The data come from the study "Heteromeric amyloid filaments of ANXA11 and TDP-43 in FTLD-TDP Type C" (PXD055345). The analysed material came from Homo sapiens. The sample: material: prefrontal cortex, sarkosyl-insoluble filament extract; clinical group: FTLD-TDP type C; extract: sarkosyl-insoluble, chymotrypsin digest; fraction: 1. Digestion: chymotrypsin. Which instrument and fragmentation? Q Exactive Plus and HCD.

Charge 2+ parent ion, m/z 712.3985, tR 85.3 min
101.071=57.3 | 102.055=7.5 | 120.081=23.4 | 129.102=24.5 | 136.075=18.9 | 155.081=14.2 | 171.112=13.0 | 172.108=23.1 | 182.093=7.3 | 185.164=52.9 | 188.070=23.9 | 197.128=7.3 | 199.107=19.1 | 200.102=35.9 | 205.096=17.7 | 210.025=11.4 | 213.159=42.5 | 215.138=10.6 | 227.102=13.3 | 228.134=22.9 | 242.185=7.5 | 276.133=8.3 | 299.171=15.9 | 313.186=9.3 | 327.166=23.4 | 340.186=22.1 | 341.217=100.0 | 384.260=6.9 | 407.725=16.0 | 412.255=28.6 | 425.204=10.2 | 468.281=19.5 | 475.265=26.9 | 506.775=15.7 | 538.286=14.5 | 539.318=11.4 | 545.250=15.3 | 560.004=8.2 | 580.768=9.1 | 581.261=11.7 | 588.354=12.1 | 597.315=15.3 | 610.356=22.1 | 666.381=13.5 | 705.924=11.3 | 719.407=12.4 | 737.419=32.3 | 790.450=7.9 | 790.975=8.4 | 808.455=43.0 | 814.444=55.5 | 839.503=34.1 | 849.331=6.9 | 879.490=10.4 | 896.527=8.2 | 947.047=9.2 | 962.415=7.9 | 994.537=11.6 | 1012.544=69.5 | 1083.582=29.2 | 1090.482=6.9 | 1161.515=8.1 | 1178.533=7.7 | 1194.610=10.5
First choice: IVQAPTPEIKAAW 99%
Modified residues: none
Molecular formula: C67H106N16O18
Theoretical neutral mass: 1422.7871 Da
Intensity explained: 66%
Bonds covered: 9 of 12
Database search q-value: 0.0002
Protein match: Guanine nucleotide exchange factor DBS (MCF2L, O15068)
Location: 924-936
Organism: Homo sapiens
Precursor neutral mass: 1422.782 Da
Annotation:
immonium Q 101.071
immonium E 102.055
int PT-CO 171.112
int QA-CO 172.108
a2 185.164
int PT 199.107
int QA 200.102
y1 205.096
b2 213.159
int PE 227.102
int VQ 228.134
int IK 242.185
y2 276.133
int VQA 299.171
int PEI 340.186
b3 341.217
a4 384.260
y7²⁺ 407.725
b4 412.255
int PTPE 425.204
int PEIK 468.281
y4 475.265
y9²⁺ 506.775
int PTPEI 538.286
b10²⁺ 539.318
y5 588.354
y11-H2O²⁺ 597.315
b6 610.356
int PTPEIK 666.381
y7 814.444
y9-H2O 994.537
y9 1012.544
y10 1083.582
y11-NH3 1194.610